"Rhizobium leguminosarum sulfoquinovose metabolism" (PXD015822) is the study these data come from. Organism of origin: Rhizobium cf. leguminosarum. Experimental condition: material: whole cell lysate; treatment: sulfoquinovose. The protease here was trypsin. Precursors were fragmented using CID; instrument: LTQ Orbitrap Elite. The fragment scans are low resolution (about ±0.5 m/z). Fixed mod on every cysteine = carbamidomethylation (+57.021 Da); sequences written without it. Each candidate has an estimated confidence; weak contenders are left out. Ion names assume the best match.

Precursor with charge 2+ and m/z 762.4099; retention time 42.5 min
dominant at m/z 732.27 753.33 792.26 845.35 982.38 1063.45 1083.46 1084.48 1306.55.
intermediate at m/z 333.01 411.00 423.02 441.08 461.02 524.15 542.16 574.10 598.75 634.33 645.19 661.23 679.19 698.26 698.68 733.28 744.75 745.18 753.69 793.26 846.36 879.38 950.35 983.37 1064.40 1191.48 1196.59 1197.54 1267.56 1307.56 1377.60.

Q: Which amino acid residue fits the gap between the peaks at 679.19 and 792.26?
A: Subtraction gives 113.07, which matches the residue mass of leucine or isoleucine (L/I) (113.08).

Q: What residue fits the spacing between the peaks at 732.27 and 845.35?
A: The gap comes to 113.08. The residue that fits is leucine or isoleucine (L/I), residue mass 113.08.

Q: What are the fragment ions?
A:
* 1083.46 = y11
* 982.38 = y10
* 732.27 = y8
* 845.35 = y9
* 792.26 = b9
* 1306.55 = b15
* 1063.45 = b12
* 753.33 = precursor-H2O(2+)
* 1084.48 = y11+i
* 1307.56 = b15+i
* 983.37 = y10+i
* 679.19 = b8
* 461.02 = y5
* 698.26 = y15(2+)
* 634.33 = y13(2+)
* 950.35 = b11
* 733.28 = y8+i
* 1196.59 = y12
* 645.19 = y7
* 524.15 = b7-H2O
* 1197.54 = y12+i
* 1064.40 = b12+i
* 574.10 = y6
* 879.38 = b10
* 542.16 = b7
* 1377.60 = b16
* 1191.48 = b14
* 598.75 = y12(2+)
* 793.26 = b9+i
* 846.36 = y9+i
* 441.08 = b6
* 1267.56 = y13
* 661.23 = b8-H2O
* 333.01 = y3
* 423.02 = b6-H2O or y9(2+)

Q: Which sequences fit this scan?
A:
1) GAGAALTHISAIGADAK | very high

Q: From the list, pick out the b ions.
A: b6, b7, b8, b9, b10, b11, b12, b14, b15 and b16.

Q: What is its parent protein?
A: Complex I NDUFA9 subunit family protein (HLI17_08275, A0A7Y2W4K9, Rhizobium laguerreae), residues 111 to 127.